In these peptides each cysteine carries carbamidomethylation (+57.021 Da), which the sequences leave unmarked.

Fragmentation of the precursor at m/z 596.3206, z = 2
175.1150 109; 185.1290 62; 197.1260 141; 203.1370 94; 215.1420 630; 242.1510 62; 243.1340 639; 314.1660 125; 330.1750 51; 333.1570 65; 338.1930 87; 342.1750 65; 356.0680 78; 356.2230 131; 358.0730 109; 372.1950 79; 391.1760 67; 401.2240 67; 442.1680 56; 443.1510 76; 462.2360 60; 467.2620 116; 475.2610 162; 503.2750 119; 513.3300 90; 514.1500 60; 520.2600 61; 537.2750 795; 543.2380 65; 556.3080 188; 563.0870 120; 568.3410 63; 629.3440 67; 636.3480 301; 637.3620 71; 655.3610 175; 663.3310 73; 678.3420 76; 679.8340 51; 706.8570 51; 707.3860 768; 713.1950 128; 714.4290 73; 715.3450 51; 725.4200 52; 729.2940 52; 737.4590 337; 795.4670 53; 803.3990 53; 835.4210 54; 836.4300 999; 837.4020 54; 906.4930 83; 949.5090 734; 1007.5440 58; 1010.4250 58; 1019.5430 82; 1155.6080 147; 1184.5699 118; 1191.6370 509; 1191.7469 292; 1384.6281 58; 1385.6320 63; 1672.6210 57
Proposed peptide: EILEAVFNTR (almost certain)
Explained intensity: 60%
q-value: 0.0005
Order not shown by the fragments: E1-I2, F7-R10
Peak labels: 537.2750: y4, 636.3480: y5, 707.3860: y6, 836.4300: y7, 949.5090: y8, 475.2610: y8^2, 243.1340: b2, 356.2230: b3, 556.3080: b5, 655.3610: b6, 372.1950: y3-18, 520.2600: y4-17, 637.3620: b6-18, 215.1420: a2, 1191.6370: precursor, 462.2360: int. VFNT

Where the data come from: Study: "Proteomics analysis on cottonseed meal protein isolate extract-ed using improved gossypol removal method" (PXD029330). Organism: Gossypium hirsutum. Conditions of this sample: material: cottonseed meal protein isolate; treatment: gossypol removal (phosphoric acid in ethanol). Proteins were subjected to digestion with trypsin. Spectra were acquired on TripleTOF 6600.